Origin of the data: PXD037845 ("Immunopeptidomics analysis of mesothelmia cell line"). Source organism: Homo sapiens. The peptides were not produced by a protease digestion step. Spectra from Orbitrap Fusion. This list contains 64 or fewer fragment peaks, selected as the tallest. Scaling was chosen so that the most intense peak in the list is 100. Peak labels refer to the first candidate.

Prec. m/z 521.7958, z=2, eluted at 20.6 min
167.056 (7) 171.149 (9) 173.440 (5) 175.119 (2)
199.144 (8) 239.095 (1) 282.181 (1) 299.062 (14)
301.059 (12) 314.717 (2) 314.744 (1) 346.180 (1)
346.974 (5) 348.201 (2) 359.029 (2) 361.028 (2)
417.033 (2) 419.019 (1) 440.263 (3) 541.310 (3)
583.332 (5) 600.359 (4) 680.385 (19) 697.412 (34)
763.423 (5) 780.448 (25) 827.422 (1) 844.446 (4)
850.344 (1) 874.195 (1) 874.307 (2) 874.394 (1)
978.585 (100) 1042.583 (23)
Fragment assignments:
y1 +R	175.12
y5	600.36
y6 +P	697.41
y7 +M(ox)	844.45
b2 +VV	199.14
b3 +M(ox)	346.18
y5-NH3	583.33
y6-NH3	680.39
y7-CH4SO	780.45
y7-NH3	827.42
b3-CH4SO	282.18
a2	171.15
prec	1042.58
Best candidate: VVM(ox)PPTRAR
P(correct): 99%
Lower-ranked matches: none close
Modified residues: oxidation on M3
Formula: C44H79N15O12S
Mass error: +1.6 ppm
Explained intensity: 44%
Bonds covered: 4 of 8
Species: Homo sapiens
Neutral mass: 1041.577 Da
Order taken from the database: P5-A8